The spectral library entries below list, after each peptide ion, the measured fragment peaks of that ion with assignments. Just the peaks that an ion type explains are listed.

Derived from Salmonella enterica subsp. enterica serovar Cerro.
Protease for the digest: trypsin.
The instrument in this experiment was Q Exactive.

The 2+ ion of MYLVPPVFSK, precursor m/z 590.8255
(84.0814, 4) (Imm-K-NH3); (86.0969, 17) (Imm-L/I); (104.0531, 20) (Imm-M)
(120.0810, 7) (Imm-F); (129.1022, 4) (y(1)-H2O+); (136.0756, 18) (Imm-Y)
(147.1127, 3) (y(1)+); (169.1333, 6) (internal VP-CO); (185.1647, 7) (internal LV-CO)
(195.1119, 2) (internal PP); (197.1286, 7) (internal VP); (213.1599, 3) (internal LV)
(234.1449, 3) (y(2)+); (249.1598, 5) (internal YL-CO); (267.1160, 97) (a(2)+)
(277.1548, 8) (internal YL); (294.1813, 12) (internal VPP); (295.1109, 75) (b(2)+)
(337.6965, 7) (y(6)++); (344.1953, 3) (internal PVF); (381.2134, 9) (y(3)+)
(408.1948, 28) (b(3)+); (441.2487, 8) (internal PPVF); (528.2811, 5) (internal PPVFS)
(577.3353, 13) (y(5)+); (656.3756, 10) (y(6)-H2O+); (674.3866, 100) (y(6)+)
(773.4540, 11) (y(7)+); (886.5344, 5) (y(8)+)
Probability: 0.99

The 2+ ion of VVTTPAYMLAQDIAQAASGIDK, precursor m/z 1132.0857
(169.0968, 28) (internal PA); (171.1491, 47) (a(2)+); (199.1440, 63) (b(2)+)
(200.1031, 6) (internal AQ); (201.1229, 9) (internal VT); (262.1397, 28) (y(2)+)
(282.1811, 44) (b(3)-H2O+); (300.1913, 17) (b(3)+); (315.1290, 10) (internal AQD)
(332.1597, 71) (internal PAY); (371.1912, 6) (internal TTPA); (383.2302, 55) (b(4)-H2O+)
(401.2379, 10) (b(4)+); (428.2141, 5) (internal LAQD); (432.2433, 25) (y(4)+)
(463.2004, 40) (internal PAYM); (519.2786, 53) (y(5)+); (551.3189, 5) (b(6)-H2O+)
(576.2854, 32) (internal PAYML); (590.3124, 45) (y(6)+); (647.3167, 20) (internal PAYMLA)
(661.3494, 60) (y(7)+); (772.3828, 15) (y(8)-NH3+); (789.4133, 27) (y(8)+)
(845.4301, 5) (b(8)-H2O+); (860.4460, 65) (y(9)+); (931.9659, 13) (y(18)++)
(973.5285, 32) (y(10)+); (976.5162, 5) (b(9)+); (1088.5569, 42) (y(11)+)
(1199.5896, 31) (y(12)-NH3+); (1216.6115, 43) (y(12)+); (1270.6409, 5) (y(13)-NH3+)
(1273.6312, 5) (b(12)-NH3+); (1287.6553, 93) (y(13)+); (1400.7321, 64) (y(14)+)
(1531.7867, 50) (y(15)+); (1694.8555, 27) (y(16)+); (1765.8579, 10) (y(17)+)
(1862.9249, 70) (y(18)+); (1863.9323, 100) (y(18)+ isotope)
Probability: 0.99